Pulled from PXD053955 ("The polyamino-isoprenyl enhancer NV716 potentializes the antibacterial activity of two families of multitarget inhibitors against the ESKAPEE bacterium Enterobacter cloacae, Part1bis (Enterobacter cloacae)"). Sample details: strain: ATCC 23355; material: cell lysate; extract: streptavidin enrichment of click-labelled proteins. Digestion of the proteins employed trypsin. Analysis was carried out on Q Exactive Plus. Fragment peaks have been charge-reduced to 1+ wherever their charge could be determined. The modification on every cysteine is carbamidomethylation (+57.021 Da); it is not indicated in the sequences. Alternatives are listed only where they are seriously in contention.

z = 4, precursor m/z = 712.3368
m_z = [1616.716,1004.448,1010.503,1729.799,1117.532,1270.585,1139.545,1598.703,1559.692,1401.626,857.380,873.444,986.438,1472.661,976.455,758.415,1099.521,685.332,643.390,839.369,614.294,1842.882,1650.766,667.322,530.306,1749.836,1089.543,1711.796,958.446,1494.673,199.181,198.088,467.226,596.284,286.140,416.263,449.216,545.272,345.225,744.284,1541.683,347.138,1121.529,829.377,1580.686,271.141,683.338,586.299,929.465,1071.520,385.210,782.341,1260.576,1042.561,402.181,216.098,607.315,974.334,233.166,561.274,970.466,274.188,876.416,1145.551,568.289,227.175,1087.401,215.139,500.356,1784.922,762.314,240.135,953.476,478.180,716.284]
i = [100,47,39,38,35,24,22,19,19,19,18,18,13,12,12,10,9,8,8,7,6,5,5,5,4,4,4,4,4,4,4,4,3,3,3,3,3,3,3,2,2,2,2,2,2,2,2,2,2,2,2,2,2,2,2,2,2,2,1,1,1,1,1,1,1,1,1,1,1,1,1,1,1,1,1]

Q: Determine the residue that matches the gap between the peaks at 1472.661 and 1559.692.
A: Observed difference: 87.031. Matching residue: serine (S). Residue mass: 87.032.

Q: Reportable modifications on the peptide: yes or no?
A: Yes, it has deamidation on N7.

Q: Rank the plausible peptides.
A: ELSHFAN(deam)GFLIGSAMMEHDDLNAAVR, firm

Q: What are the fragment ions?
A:
internal GSA-H2O 198.088
internal LI-CO 199.181
a2 215.139
internal GSA 216.098
internal LI 227.175
y2 274.188
y3 345.225
internal GSAM 347.138
y4 416.263
b4-H2O 449.216
b4 467.226
y5 530.306
y10-H2O^2+ 561.274
a5 586.299
b5-H2O 596.284
b5 614.294
y6 643.390
b6-H2O 667.322
b6 685.332
y7 758.415
b7-H2O 782.341
b8-H2O 839.369
b8 857.380
y8 873.444
a9 976.455
b9-H2O 986.438
b9 1004.448
y9 1010.503
a10 1089.543
b10-H2O 1099.521
b10 1117.532
y10-H2O 1121.529
y10 1139.545
y11 1270.585
y12 1401.626
y13 1472.661
y14-H2O 1541.683
y14 1559.692
y15-H2O 1598.703
y15 1616.716
y16-H2O 1711.796
y16 1729.799
y17 1842.882

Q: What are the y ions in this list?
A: y2, y3, y4, y5, y6, y7, y8, y9, y10, y11, y12, y13, y14, y15, y16 and y17.